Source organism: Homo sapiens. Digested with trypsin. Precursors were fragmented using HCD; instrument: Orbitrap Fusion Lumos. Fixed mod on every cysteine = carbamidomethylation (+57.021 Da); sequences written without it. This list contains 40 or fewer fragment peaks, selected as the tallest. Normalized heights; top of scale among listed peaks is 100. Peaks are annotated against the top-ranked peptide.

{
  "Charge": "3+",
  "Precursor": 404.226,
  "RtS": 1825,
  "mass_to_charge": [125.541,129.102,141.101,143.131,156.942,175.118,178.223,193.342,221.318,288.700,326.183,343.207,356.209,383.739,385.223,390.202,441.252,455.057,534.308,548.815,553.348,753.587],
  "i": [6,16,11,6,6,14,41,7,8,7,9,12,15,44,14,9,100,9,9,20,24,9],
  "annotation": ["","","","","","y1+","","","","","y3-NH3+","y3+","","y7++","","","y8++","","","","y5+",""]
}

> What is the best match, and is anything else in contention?
SK(gg)DGRPLPAR, probability 0.99

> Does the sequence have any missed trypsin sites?
It has none.

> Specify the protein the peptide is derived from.
Lysosomal cobalamin transport escort protein LMBD1 (LMBRD1, Q9NUN5), residues 255 to 264.

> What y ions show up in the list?
y1, y3, y5, y7 and y8.